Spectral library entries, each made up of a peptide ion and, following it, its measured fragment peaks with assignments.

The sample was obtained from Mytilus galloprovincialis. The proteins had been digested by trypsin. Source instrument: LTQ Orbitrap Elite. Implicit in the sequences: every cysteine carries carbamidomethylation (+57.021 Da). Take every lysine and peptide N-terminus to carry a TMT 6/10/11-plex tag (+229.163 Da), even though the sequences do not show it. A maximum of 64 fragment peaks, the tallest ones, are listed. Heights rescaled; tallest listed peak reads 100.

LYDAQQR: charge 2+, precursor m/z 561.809
967.4898 Th / 43 | 965.4810 Th / 29 | 964.4801 Th / 9 | 950.4678 Th / 15
935.4331 Th / 4 | 893.4490 Th / 12 | 825.4436 Th / 5 | 820.4365 Th / 11 b5
792.4486 Th / 6 a5 | 780.3628 Th / 19 y6 | 709.4097 Th / 5 | 692.3817 Th / 31 b4
664.3853 Th / 6 a4 | 621.3441 Th / 93 b3 | 617.3002 Th / 6 y5 | 593.3235 Th / 82
549.3609 Th / 5 | 506.3167 Th / 13 b2 | 502.2726 Th / 64 y4 | 496.2716 Th / 56
468.2764 Th / 11 | 431.2364 Th / 4 y3 | 414.2099 Th / 6 y3-NH3 | 397.1831 Th / 4
396.1991 Th / 4 | 392.1817 Th / 4 | 380.1566 Th / 12 | 376.2753 Th / 12
367.2290 Th / 25 | 362.2227 Th / 4 | 351.3114 Th / 5 | 350.1340 Th / 6 YDA internal
343.2538 Th / 24 b1 | 339.2344 Th / 8 | 330.1815 Th / 4 | 315.2591 Th / 19 a1
303.1774 Th / 8 y2 | 286.1508 Th / 18 y2-NH3 | 279.0973 Th / 11 | 269.1243 Th / 10
268.1407 Th / 7 | 259.2741 Th / 56 | 259.2615 Th / 58 | 257.2545 Th / 63
255.2607 Th / 64 | 255.2484 Th / 93 | 253.2536 Th / 81 | 253.2419 Th / 78
251.2474 Th / 79 | 248.6391 Th / 5 | 240.0977 Th / 5 | 233.1282 Th / 9
230.1702 Th / 100 tag ion | 227.1024 Th / 12 | 200.1027 Th / 8 | 188.1597 Th / 5
186.1525 Th / 8 | 175.1190 Th / 41 y1 | 173.1494 Th / 7 | 158.0924 Th / 12 y1-NH3
136.0753 Th / 68 imm Y | 116.0704 Th / 10 | 112.0865 Th / 5 imm R-NH3 | 101.0708 Th / 11 imm Q
Conf.: 99%

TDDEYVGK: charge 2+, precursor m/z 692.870
1229.6083 Th / 8 | 1226.6016 Th / 9 | 1178.1118 Th / 2 | 1155.5637 Th / 2
1131.2771 Th / 2 | 1028.4773 Th / 2 | 1009.4467 Th / 2 | 952.4361 Th / 3 b6
939.4915 Th / 4 y6 | 924.4441 Th / 3 a6 | 853.3751 Th / 16 b5 | 847.8628 Th / 1
825.3815 Th / 9 a5 | 824.4700 Th / 6 y5 | 810.8630 Th / 2 | 807.4806 Th / 2
763.4556 Th / 2 | 711.4037 Th / 1 | 698.1816 Th / 1 | 695.4263 Th / 4 y4
690.3137 Th / 19 b4 | 662.3191 Th / 4 a4 | 655.1802 Th / 1 | 646.7097 Th / 1
643.0048 Th / 1 | 621.3063 Th / 2 | 561.2705 Th / 19 b3 | 536.0954 Th / 2
532.3660 Th / 5 y3 | 531.3627 Th / 2 | 509.9110 Th / 1 | 508.1510 Th / 2
494.1912 Th / 2 | 489.2858 Th / 2 | 446.2430 Th / 9 b2 | 433.2958 Th / 14 y2
376.2747 Th / 12 y1 | 360.1049 Th / 3 | 331.2180 Th / 2 b1 | 311.2371 Th / 2
311.1702 Th / 1 | 303.2231 Th / 4 a1 | 287.1909 Th / 1 | 261.2677 Th / 39
259.2736 Th / 29 | 259.2611 Th / 39 | 257.2542 Th / 56 | 255.2604 Th / 41
255.2475 Th / 47 | 253.2535 Th / 100 | 253.2407 Th / 44 | 244.0925 Th / 2
237.6047 Th / 1 | 230.1696 Th / 49 tag ion | 204.1343 Th / 2 | 188.1595 Th / 2
186.1530 Th / 3 | 185.0560 Th / 1 | 173.1488 Th / 4 | 158.1170 Th / 2
155.1257 Th / 1 | 136.0755 Th / 6 imm Y | 120.0805 Th / 2 | 110.0709 Th / 6
Conf.: 99%

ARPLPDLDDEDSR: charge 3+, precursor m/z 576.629
1572.7460 Th / 5 | 1570.7444 Th / 3 | 1466.7241 Th / 11 b11 | 1271.5667 Th / 4 y11
1222.6555 Th / 25 b9 | 1107.6328 Th / 19 b8 | 1064.5205 Th / 3 | 1061.4346 Th / 21 y9
992.6086 Th / 5 b7 | 964.3816 Th / 12 y8 | 879.5184 Th / 5 b6 | 862.4965 Th / 6 b6-NH3
849.3562 Th / 20 y7 | 807.5376 Th / 12 | 736.2722 Th / 13 y6 | 724.3976 Th / 3
721.3926 Th / 5 | 650.4166 Th / 21 b4-NH3 | 639.4482 Th / 22 | 631.4144 Th / 4
622.4229 Th / 14 | 621.2456 Th / 15 y5 | 600.3506 Th / 3 | 556.2221 Th / 4 PDLDD internal
537.3329 Th / 4 b3-NH3 | 506.2189 Th / 15 y4 | 441.1970 Th / 9 PDLD internal | 440.7659 Th / 5
440.2827 Th / 54 b2-NH3 | 415.2851 Th / 7 | 412.2860 Th / 7 | 377.1776 Th / 6 y3
376.2749 Th / 9 | 360.1013 Th / 4 DDE internal | 344.1438 Th / 3 DLD internal | 318.2332 Th / 8
301.2062 Th / 10 b1 | 273.2120 Th / 4 a1 | 269.1703 Th / 5 b3-NH3++ | 262.1501 Th / 100 y2
261.2679 Th / 18 | 259.2734 Th / 10 | 259.2614 Th / 22 | 257.2544 Th / 25
255.2600 Th / 18 | 255.2477 Th / 22 | 253.2537 Th / 52 | 253.2412 Th / 21
245.1239 Th / 11 y2-NH3 | 245.0762 Th / 4 DE internal | 230.1697 Th / 20 tag ion | 229.1572 Th / 4 b2++
213.0868 Th / 16 PD internal | 211.1181 Th / 3 | 203.1023 Th / 3 | 203.0655 Th / 3 DS internal
185.0915 Th / 5 PD-CO internal | 183.1489 Th / 8 | 175.1186 Th / 27 y1 | 158.0922 Th / 14 y1-NH3
116.0702 Th / 5 | 115.0862 Th / 6 | 112.0865 Th / 6 imm R-NH3 | 102.0540 Th / 6 imm E
Conf.: 99%

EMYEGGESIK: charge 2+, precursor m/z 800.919
1600.8206 Th / 7 prec | 1591.1208 Th / 1 | 1545.2930 Th / 1 | 1492.5767 Th / 2
1456.2275 Th / 1 | 1442.6989 Th / 14 | 1425.6718 Th / 3 | 1371.6532 Th / 3
1263.2449 Th / 1 | 1242.6069 Th / 3 | 1225.5527 Th / 1 b9 | 1197.5524 Th / 1
1113.4640 Th / 2 | 1112.4785 Th / 4 b8 | 1111.5685 Th / 4 | 1084.4705 Th / 4
1056.4231 Th / 2 | 1025.4443 Th / 5 b7 | 997.4522 Th / 4 a7 | 965.9799 Th / 1
948.5190 Th / 6 y7 | 896.4021 Th / 5 b6 | 891.0880 Th / 1 | 868.4017 Th / 1 a6
839.3810 Th / 4 b5 | 819.4752 Th / 12 y6 | 782.3579 Th / 12 b4 | 762.4548 Th / 4 y5
754.3640 Th / 5 a4 | 705.4313 Th / 2 y4 | 663.2457 Th / 1 | 653.3154 Th / 10 b3
625.3217 Th / 7 a3 | 605.3239 Th / 2 | 576.3909 Th / 7 y3 | 490.2527 Th / 19 b2
489.3592 Th / 4 y2 | 462.2583 Th / 7 a2 | 446.2437 Th / 1 | 437.2848 Th / 2
403.1596 Th / 1 | 376.2756 Th / 17 y1 | 359.2125 Th / 27 b1 | 351.3108 Th / 6
331.2173 Th / 13 a1 | 331.1251 Th / 1 GGES internal | 315.2629 Th / 1 | 313.1130 Th / 2
267.1163 Th / 3 | 265.1183 Th / 1 | 259.2740 Th / 90 | 259.2614 Th / 83
257.2551 Th / 100 | 255.2608 Th / 4 | 255.2479 Th / 5 | 253.2536 Th / 2
253.2409 Th / 2 | 244.0920 Th / 1 EGG internal | 230.1700 Th / 40 tag ion | 229.1663 Th / 1
218.1493 Th / 1 | 188.1593 Th / 9 | 175.1559 Th / 2 | 136.0754 Th / 4 imm Y
Conf.: 99%